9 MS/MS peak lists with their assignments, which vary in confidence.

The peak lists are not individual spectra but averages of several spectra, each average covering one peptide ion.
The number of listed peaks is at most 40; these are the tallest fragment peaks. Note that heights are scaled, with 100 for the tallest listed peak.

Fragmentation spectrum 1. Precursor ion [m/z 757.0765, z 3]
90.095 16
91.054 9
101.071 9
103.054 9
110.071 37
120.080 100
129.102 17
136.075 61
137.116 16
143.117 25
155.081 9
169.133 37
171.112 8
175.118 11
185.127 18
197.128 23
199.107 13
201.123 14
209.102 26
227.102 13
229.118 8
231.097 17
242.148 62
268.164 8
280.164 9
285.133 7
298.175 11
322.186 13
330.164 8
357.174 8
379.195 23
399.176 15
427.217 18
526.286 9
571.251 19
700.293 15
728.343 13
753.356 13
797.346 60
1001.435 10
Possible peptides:
1) AHLAPFVPGHSVVQIEGMLTR(+10) (confidence 0.60)
2) none of these (confidence 0.40)
Ion assignments:
| m/z | ion |
|---|---|
| 101.071 | imm. Q |
| 110.071 | imm. H |
| 120.080 | imm. F |
| 185.127 | y1 |
| 209.102 | b2 |
| 268.164 | y2-H2O |
| 322.186 | b3 |

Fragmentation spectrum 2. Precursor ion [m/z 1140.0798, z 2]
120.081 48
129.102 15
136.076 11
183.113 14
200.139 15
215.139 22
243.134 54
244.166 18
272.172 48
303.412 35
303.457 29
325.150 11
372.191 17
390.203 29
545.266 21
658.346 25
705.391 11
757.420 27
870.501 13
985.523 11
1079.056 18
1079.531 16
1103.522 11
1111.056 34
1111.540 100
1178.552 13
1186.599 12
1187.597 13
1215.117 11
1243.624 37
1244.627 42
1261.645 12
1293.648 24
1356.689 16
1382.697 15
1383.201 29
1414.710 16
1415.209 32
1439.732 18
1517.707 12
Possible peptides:
1) (bio)-PLAAALC(cam)LGSNDIVLSGEPR (confidence 0.90)
PTMs: biotinylation on the N-terminus and carbamidomethylation on C7
Ion assignments:
| m/z | ion |
|---|---|
| 272.172 | y2 |
| 372.191 | internal LGSN |
| 545.266 | y5 |
| 658.346 | y6 |
| 757.420 | y7 |
| 870.501 | y8 |
| 985.523 | y9 |
| 1186.599 | y11 |
| 1187.597 | y11 M+1 |
| 1243.624 | y12 |
| 1244.627 | y12 M+1 |
| 1356.689 | y13 |

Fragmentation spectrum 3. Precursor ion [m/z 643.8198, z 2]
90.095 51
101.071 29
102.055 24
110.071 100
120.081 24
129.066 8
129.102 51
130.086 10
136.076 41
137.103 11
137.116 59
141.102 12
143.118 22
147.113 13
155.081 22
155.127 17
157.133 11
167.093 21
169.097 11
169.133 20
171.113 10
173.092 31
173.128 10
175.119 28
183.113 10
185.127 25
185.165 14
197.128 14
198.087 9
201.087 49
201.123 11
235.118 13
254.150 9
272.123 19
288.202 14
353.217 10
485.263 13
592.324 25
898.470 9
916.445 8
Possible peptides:
1) AEAVTC(cam)AVMQAK(+8) (confidence 0.90)
PTMs: carbamidomethylation on C6 and a heavy SILAC label on K12
Ion assignments:
| m/z | ion |
|---|---|
| 101.071 | imm. Q |
| 102.055 | imm. E |
| 137.116 | y1-H2O |
| 155.127 | y1 |
| 173.092 | a2 |
| 201.087 | b2 |
| 272.123 | b3 |
| 485.263 | y4 |
| 916.445 | y8 |

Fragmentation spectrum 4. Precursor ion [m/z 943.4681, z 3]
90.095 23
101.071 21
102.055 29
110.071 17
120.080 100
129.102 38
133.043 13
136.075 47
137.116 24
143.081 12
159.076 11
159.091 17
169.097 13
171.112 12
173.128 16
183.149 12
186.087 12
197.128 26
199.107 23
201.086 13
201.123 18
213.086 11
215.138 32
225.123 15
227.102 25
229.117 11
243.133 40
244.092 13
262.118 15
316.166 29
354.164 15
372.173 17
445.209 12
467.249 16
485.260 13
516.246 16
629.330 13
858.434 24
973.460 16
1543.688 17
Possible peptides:
1) ELELLELFNALPESEQDTQLAEMR(+10) (confidence 0.90)
PTMs: a heavy SILAC label on R24
Ion assignments:
| m/z | ion |
|---|---|
| 101.071 | imm. Q |
| 102.055 | a1 |
| 120.080 | imm. F |
| 186.087 | internal NA |
| 199.107 | internal PE-CO |
| 201.086 | internal AE |
| 215.138 | a2 |
| 225.123 | b2-H2O |
| 227.102 | internal PE |
| 243.133 | b2 |
| 244.092 | internal QD |
| 262.118 | internal FN |
| 316.166 | y2 |
| 354.164 | b3-H2O |
| 372.173 | b3 |
| 445.209 | y3 |
| 467.249 | b4-H2O |
| 485.260 | b4 |
| 516.246 | y4 |
| 629.330 | y5 |
| 858.434 | y7 |
| 973.460 | y8 |
| 1543.688 | y13 |

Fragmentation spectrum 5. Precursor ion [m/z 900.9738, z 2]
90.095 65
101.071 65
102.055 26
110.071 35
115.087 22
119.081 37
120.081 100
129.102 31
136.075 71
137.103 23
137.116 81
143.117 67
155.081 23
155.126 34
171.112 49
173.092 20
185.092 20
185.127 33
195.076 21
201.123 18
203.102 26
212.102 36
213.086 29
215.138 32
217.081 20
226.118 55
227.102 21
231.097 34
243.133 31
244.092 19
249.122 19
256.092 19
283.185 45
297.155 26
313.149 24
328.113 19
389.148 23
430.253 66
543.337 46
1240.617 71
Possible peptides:
1) AVTQTAQAC(cam)DLVIFGAK(+8) (confidence 0.90)
PTMs: carbamidomethylation on C9 and a heavy SILAC label on K17
Ion assignments:
| m/z | ion |
|---|---|
| 101.071 | imm. Q |
| 120.081 | imm. F |
| 137.116 | y1-H2O |
| 143.117 | a2 |
| 155.126 | y1 |
| 171.112 | b2 |
| 283.185 | y3 |
| 389.148 | internal C(cam)DL |
| 430.253 | y4 |
| 543.337 | y5 |

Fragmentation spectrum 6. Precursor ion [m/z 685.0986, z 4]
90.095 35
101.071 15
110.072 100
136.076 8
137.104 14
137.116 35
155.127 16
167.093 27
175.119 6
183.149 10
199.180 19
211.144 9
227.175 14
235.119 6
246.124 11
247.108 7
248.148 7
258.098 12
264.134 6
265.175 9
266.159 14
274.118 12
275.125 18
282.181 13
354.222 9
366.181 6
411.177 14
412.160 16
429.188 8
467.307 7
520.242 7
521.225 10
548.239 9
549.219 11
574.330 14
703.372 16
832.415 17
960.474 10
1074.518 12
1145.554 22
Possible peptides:
1) (bio)-ISDAAQAHFAKLLANQEEGTQIR (confidence 0.90)
PTMs: biotinylation on the N-terminus
Ion assignments:
| m/z | ion |
|---|---|
| 101.071 | imm. Q |
| 110.072 | imm. H |
| 175.119 | y1 |
| 574.330 | y5 |
| 703.372 | y6 |
| 832.415 | y7 |
| 960.474 | y8 |
| 1074.518 | y9 |
| 1145.554 | y10 |

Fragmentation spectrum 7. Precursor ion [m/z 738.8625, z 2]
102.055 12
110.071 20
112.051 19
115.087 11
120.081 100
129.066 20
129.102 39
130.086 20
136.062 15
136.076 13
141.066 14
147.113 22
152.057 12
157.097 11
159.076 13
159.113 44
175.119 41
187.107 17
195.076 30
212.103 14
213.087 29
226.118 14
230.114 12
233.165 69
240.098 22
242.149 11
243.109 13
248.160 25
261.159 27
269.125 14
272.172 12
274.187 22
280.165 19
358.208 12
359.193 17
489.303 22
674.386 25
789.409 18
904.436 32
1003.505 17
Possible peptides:
1) SVGTQ(deam)VDDGTLEVR (confidence 0.99)
PTMs: deamidation on Q5
Ion assignments:
| m/z | ion |
|---|---|
| 102.055 | imm. E |
| 159.113 | a2 |
| 175.119 | y1 |
| 187.107 | b2 |
| 226.118 | b3-H2O |
| 274.187 | y2 |
| 674.386 | y6 |
| 789.409 | y7 |
| 904.436 | y8 |
| 1003.505 | y9 |

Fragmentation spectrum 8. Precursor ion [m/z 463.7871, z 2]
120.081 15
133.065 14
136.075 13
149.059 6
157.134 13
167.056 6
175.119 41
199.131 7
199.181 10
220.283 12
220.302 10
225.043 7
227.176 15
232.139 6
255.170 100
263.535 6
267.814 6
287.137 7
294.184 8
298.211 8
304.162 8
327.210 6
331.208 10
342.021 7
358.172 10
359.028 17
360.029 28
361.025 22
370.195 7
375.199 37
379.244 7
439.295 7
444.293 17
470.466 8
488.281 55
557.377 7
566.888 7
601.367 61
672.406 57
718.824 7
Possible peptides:
1) (fo)-LLALLAER (confidence 0.99)
PTMs: formylation on the N-terminus
Ion assignments:
| m/z | ion |
|---|---|
| 175.119 | y1 |
| 227.176 | a2 |
| 255.170 | b2 |
| 287.137 | y2-NH3 |
| 298.211 | a3 |
| 304.162 | y2 |
| 358.172 | y3-NH3 |
| 375.199 | y3 |
| 439.295 | b4 |
| 488.281 | y4 |
| 601.367 | y5 |
| 672.406 | y6 |

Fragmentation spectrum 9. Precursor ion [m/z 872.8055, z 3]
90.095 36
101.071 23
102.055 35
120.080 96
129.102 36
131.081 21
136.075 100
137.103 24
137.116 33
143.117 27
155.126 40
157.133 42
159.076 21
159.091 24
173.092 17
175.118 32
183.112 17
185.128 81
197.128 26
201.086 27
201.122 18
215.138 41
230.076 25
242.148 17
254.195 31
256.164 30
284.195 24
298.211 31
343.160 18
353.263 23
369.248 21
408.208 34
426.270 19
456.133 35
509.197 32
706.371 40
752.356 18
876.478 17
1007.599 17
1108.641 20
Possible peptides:
1) IAIAVAGF(deam)AESELEITAQDNLLVVK(deam) (confidence 0.60)
2) none of these (confidence 0.40)
Ion assignments:
| m/z | ion |
|---|---|
| 101.071 | imm. Q |
| 102.055 | imm. E |
| 120.080 | imm. F |
| 157.133 | a2 |
| 185.128 | b2 |
| 242.148 | internal AVA |
| 256.164 | internal AIA |
| 284.195 | internal IAV |
| 298.211 | b3 |
| 343.160 | internal DNL |
| 369.248 | b4 |

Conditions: Sample source (organism): Escherichia coli. Fragmented by HCD.